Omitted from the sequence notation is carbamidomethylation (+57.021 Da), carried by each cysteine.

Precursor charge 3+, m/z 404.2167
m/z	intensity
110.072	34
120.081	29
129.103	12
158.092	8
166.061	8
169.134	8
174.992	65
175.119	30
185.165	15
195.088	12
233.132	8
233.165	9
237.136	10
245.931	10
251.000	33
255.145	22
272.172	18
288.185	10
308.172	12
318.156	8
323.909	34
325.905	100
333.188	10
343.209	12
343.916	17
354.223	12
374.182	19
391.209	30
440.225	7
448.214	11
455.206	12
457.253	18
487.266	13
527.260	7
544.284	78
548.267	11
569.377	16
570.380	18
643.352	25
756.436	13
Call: M(ox)LGHLVSNAPR (very high)
Modified residues: oxidation on M1 | Molecular formula: C51H87N17O15S | Theoretical neutral mass: 1209.6288 Da | Precursor error: -0.5 ppm | Intensity explained: 41% | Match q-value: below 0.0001 | Source protein: Serine/threonine-protein kinase mTOR (MTOR, P42345) | Observed mass: 1209.628 Da | Stretches of unproven order: M1-H4
Fragment ions:
- Imm-H, 110.07
- y1-NH3, 158.09
- y1, 175.12
- a2, 233.13
- y2-NH3, 255.15
- y2, 272.17
- LGH internal, 308.17
- y3, 343.21
- b4-CH4SO, 391.21
- y4-NH3, 440.23
- b4, 455.21
- y4, 457.25
- y5-NH3, 527.26
- y5, 544.28
- y6, 643.35
- y7, 756.44

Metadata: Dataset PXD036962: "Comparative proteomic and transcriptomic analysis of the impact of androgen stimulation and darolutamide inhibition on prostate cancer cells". organism=Homo sapiens. Sample details: strain: VCaP; material: prostate cancer cell line. Enzyme used for proteolysis: trypsin. The instrument was Q Exactive Plus, and the fragmentation method was HCD.